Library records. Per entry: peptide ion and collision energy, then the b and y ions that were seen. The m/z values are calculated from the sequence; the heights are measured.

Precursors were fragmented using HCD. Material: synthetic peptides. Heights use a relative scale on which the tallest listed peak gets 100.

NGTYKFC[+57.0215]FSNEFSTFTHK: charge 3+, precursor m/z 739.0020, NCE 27
147.113 19 y1
172.072 17 b2
273.119 6 b3
284.172 15 y2
360.687 5 y6^2+
385.219 14 y3
434.222 11 y7^2+
436.192 9 b7^2+
498.743 7 y8^2+
532.288 14 y4
553.242 9 b9^2+
555.764 16 y9^2+
564.278 6 b5
599.280 7 y10^2+
610.264 9 b10^2+
633.336 23 y5
674.785 29 b11^2+
711.346 9 b6
720.367 100 y6
826.364 28 y13^2+
867.436 78 y7
871.377 18 b7
890.412 21 y14^2+
971.943 37 y15^2+
996.479 27 y8
1018.445 15 b8
1022.467 17 y16^2+
1050.978 12 y17^2+
1105.477 16 b9
1110.521 28 y9
1197.553 21 y10
1219.520 11 b10
1348.563 12 b11

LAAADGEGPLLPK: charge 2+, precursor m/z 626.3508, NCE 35
147.113 33 y1
185.128 100 b2
244.166 89 y2
256.166 61 b3
327.203 8 b4
357.250 11 y3
534.290 4 y11^2+
567.386 7 y5
624.408 25 y6
628.294 3 b7
782.368 5 b9
810.472 26 y8
925.499 31 y9
996.536 26 y10
1067.573 30 y11
1138.610 10 y12

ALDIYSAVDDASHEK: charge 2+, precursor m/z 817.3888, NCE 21
147.113 6 y1
185.128 6 b2
276.155 6 y2
300.155 56 b3
413.239 41 b4
500.246 12 y4
571.283 13 y5
576.303 25 b5
611.273 15 y11^2+
663.335 15 b6
667.815 43 y12^2+
686.310 21 y6
725.328 67 y13^2+
734.372 17 b7
781.870 6 y14^2+
801.337 48 y7
833.440 20 b8
900.406 44 y8
948.467 7 b9
971.443 38 y9
1058.475 94 y10
1063.494 8 b10
1221.538 100 y11
1334.622 7 y12
1358.622 8 b13
1449.649 13 y13
1487.665 5 b14